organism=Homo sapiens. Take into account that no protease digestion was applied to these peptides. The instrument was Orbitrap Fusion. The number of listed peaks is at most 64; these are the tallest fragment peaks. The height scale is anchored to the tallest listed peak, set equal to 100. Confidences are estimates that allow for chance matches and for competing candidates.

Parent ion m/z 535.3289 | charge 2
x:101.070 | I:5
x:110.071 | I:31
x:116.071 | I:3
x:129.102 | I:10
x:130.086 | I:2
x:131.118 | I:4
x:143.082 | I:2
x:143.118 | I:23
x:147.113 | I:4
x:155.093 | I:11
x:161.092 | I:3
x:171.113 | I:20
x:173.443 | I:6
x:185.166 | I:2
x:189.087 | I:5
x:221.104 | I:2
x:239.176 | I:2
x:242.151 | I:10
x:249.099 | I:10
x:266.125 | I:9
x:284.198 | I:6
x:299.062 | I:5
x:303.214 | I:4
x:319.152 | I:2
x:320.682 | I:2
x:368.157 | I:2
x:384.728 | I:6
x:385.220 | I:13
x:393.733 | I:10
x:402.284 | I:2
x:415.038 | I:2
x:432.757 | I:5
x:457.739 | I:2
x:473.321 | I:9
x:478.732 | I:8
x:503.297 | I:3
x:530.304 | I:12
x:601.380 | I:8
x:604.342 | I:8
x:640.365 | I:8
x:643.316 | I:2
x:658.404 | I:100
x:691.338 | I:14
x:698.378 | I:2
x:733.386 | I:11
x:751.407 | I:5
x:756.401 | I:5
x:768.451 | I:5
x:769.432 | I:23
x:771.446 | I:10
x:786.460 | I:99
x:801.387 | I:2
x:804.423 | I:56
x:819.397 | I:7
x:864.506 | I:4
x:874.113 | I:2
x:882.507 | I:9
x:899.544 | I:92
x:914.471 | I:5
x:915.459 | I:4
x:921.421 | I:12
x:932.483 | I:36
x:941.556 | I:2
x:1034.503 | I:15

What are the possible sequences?
AVIQGQAVRK (99%)

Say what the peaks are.
mz,ion
658.404,y6
786.460,y7
899.544,y8
769.432,y7-NH3
143.118,a2
171.113,b2
385.220,y7-NH3++
393.733,y7++
129.102,y1-H2O
242.151,IQ internal
473.321,y4
601.380,y5
284.198,b3
101.070,Imm-Q
303.214,y2
147.113,y1
130.086,y1-NH3
402.284,y3

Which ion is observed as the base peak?
It is y6 at m/z 658.404: the last 6 residues (GQAVRK), charge 1+.

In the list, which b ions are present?
b2 and b3.